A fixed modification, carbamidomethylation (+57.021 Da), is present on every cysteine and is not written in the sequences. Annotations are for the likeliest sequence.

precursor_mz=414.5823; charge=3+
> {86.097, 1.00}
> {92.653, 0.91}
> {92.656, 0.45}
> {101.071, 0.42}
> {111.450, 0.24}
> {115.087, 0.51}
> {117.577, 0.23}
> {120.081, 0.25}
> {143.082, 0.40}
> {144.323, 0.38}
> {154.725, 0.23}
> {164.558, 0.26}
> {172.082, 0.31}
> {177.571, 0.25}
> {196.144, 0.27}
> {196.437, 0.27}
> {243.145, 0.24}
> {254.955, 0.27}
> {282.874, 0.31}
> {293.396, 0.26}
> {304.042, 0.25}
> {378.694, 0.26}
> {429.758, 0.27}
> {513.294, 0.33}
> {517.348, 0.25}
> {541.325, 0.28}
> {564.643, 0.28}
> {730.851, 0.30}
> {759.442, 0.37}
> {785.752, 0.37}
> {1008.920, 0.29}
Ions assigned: 517.348 is y4, 759.442 is y6 +NQ, 429.758 is y7^2 +V, 143.082 is b2 +AA, 541.325 is y9-H2O^2, 115.087 is a2, 243.145 is a3, 86.097 is immonium L/I, 101.071 is immonium Q
Interpretation: AAQIVNQLTRK 90%
PTMs: none
Calculated monoisotopic mass: 1240.7252 Da
Error: -0.1 ppm
Bonds covered: 4 of 10
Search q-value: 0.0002
Protein match: Junction plakoglobin a (JUP, A0A671TTF4)
Protein positions: 149-159
Taxon: Sparus aurata
Neutral mass: 1240.725 Da
Stretches of unproven order: Q3-I4, N6-Q7, L8-K11

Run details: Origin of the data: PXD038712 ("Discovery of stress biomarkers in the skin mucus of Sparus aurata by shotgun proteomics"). The sample comes from Sparus aurata. Sample details: material: skin mucus; treatment: hypoxia. Cleavage enzyme: trypsin. The mass spectrometer was Q Exactive.